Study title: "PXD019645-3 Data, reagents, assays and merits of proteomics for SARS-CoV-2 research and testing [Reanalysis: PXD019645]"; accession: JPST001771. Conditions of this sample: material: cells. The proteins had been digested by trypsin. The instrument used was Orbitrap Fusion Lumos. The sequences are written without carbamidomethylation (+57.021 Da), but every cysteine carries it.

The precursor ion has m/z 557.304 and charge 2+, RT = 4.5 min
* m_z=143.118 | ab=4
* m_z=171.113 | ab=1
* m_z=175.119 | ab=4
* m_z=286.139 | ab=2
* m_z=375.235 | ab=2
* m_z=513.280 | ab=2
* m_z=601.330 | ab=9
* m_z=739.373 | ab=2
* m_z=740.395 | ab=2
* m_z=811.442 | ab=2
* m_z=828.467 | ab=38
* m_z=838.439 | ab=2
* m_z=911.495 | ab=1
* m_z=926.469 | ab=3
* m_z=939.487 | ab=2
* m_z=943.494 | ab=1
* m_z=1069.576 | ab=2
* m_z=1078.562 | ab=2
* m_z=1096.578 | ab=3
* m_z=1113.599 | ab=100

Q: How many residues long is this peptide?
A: 10 amino acid residues.

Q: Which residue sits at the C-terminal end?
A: That is arginine (R).

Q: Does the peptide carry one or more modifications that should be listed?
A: No, none to report.

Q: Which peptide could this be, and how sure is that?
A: GLDARPEVTR (confidence 99%)

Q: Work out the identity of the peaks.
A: {"143.118": "a2", "171.113": "b2", "175.119": "y1", "286.139": "b3", "375.235": "y3", "513.280": "b5", "601.330": "y5", "739.373": "b7", "811.442": "y7-NH3", "828.467": "y7", "838.439": "b8", "911.495": "a9", "926.469": "y8-NH3", "939.487": "b9", "943.494": "y8", "1113.599": "precursor"}

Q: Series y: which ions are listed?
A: y1, y3, y5, y7 and y8.

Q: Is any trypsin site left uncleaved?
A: None were missed.